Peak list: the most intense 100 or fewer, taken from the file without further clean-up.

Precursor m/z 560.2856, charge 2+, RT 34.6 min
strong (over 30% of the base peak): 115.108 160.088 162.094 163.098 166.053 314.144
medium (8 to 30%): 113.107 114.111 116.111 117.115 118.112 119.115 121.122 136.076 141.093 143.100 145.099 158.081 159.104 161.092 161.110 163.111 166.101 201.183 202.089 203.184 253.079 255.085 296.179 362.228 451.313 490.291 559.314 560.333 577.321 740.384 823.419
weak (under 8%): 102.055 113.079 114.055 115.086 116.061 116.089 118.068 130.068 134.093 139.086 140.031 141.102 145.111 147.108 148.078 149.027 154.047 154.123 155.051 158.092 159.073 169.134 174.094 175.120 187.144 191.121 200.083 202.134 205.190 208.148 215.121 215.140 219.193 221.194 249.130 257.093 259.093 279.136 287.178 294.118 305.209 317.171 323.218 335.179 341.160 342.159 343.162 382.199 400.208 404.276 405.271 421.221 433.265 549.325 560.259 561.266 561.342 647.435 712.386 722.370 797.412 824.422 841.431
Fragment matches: 166.05 (y1 +M[+15.9949]); 279.14 (y2 +I); 362.23 (b1 +[+304.2054]-G); 433.27 (b2 +A); 490.29 (b3 +G); 577.32 (b4 +S); 740.38 (b5 +Y); 841.43 (b6 +T); 102.06 (y1-64); 215.14 (y2-64); 722.37 (b5-18); 823.42 (b6-18); 405.27 (a2); 549.33 (a4); 712.39 (a5); 136.08 (Imm-Y); 305.21 (tag ion); 113.11 (tag reporter); 114.11 (tag reporter); 115.11 (tag reporter); 116.11 (tag reporter); 117.12 (tag reporter); 118.11 (tag reporter); 119.12 (tag reporter); 121.12 (tag reporter); 824.42 (b6-18 iso1)
Ranking:
* [+304.2054]-GAGSYTIM[+15.9949] | firm
PTMs: an iTRAQ 8-plex tag on the N-terminus and oxidation on M8
Elemental formula: C41[13C]7H78N11[15N]O16S
Calculated monoisotopic mass: 1118.5585 Da
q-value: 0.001
From protein: Filamin-A (FLNA, P21333)
Protein positions: 842-849
Species: Homo sapiens
Measured neutral mass: 1118.557 Da

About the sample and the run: This one is from Homo sapiens. The study looks for proteins that differ in uterosacral ligament connective tissue between women with pelvic organ prolapse and control women. Tissue from four prolapse patients and four controls was labelled with iTRAQ, and the labelled samples were pooled and analysed together; candidates were checked by western blot. The sample: material: uterosacral ligament connective tissue. The proteins underwent trypsin digestion. Recorded on Q Exactive.